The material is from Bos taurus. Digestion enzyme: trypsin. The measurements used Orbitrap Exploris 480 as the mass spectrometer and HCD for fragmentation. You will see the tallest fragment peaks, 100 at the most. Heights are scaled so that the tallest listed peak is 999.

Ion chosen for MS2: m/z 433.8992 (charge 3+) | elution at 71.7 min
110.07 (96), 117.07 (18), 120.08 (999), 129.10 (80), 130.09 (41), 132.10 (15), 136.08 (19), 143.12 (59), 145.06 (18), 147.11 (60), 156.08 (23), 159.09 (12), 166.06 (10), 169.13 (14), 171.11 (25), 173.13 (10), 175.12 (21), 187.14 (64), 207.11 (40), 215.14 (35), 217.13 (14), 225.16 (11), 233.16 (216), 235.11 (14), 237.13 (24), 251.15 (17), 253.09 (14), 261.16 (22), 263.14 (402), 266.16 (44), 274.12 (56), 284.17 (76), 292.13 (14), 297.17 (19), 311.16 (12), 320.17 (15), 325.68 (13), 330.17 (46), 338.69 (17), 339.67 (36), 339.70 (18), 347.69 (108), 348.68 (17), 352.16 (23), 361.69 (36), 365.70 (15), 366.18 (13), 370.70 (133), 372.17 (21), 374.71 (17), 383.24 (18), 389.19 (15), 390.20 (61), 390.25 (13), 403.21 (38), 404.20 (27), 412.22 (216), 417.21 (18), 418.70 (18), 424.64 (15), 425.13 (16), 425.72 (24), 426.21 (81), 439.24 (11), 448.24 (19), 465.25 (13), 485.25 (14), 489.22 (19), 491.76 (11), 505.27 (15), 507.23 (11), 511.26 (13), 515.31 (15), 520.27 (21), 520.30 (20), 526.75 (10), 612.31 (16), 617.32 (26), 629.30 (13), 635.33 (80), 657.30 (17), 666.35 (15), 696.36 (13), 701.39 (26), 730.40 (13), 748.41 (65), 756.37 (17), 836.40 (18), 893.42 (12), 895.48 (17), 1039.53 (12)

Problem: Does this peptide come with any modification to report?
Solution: None.

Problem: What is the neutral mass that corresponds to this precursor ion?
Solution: M = (m/z − 1.00728) × 3 = 1298.676 Da.

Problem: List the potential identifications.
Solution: {"FLGSFIDHVHK": "99%"}

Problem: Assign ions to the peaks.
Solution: 120.08 is immonium F, 233.16 is a2, 110.07 is immonium H, 635.33 is y5, 129.10 is y1-H2O, 284.17 is y2, 748.41 is y6, 147.11 is y1, 143.12 is int. LG-CO, 274.12 is int. GSF-H2O, 266.16 is y2-H2O, 130.09 is y1-NH3, 207.11 is int. SF-CO, 617.32 is y5-H2O, 171.11 is int. LG, 237.13 is int. HV, 352.16 is int. DHV, 261.16 is b2, 520.27 is y9 2+, 520.30 is y4, 448.24 is y7 2+, 489.22 is int. DHVH, 145.06 is int. GS, 117.07 is int. GS-CO, 383.24 is y3, 895.48 is y7, 374.71 is y6 2+, 365.70 is y6-H2O 2+, 235.11 is int. SF, 253.09 is int. DH, 292.13 is int. GSF, 730.40 is y6-H2O, 511.26 is y9-H2O 2+, 465.25 is int. IDHV, 366.18 is int. IDH, 1039.53 is y9, 491.76 is y8 2+, 439.24 is y7-H2O 2+